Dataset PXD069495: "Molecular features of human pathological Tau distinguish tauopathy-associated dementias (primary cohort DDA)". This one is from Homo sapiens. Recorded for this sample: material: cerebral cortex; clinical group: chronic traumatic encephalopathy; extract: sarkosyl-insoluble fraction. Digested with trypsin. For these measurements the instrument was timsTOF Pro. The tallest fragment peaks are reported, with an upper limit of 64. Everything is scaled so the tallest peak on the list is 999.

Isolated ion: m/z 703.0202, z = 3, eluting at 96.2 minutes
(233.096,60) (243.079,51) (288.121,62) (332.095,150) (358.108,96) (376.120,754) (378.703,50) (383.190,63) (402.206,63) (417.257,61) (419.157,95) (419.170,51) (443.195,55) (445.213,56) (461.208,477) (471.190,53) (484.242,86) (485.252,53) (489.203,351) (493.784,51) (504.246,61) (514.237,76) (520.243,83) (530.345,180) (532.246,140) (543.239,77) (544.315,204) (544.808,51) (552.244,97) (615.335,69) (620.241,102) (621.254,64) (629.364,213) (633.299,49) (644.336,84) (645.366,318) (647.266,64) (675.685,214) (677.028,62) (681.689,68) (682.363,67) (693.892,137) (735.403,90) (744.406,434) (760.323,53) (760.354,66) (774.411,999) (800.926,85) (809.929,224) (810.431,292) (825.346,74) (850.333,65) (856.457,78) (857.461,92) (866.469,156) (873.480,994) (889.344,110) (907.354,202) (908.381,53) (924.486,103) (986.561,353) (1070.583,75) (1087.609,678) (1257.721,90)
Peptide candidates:
* [Formyl]-MTDIMTEGITIVEDINKR, probability 0.80
Measured neutral mass: 2106.039 Da
Ion assignments: a2 at 233.096, b2-18 at 243.079, int TEG at 288.121, b3-18 at 358.108, b3 at 376.120, y6-18^2+ at 378.703, y3 at 417.257, int MTEG at 419.157, a4 at 461.208, b4-18 at 471.190, b4 at 489.203, y8^2+ at 493.784, y4 at 530.345, y9^2+ at 544.315, b5 at 620.241, y11^2+ at 629.364, y5 at 645.366, y12^2+ at 693.892, y13-18^2+ at 735.403, y13^2+ at 744.406, y6 at 774.411, y14-18^2+ at 800.926, y14^2+ at 809.929, y14^2+ iso1 at 810.431, b7 at 850.333, y7-17 at 856.457, y15-18^2+ at 857.461, y15^2+ at 866.469, y7 at 873.480, b8-18 at 889.344, b8 at 907.354, y8 at 986.561, y9-17 at 1070.583, y9 at 1087.609, y11 at 1257.721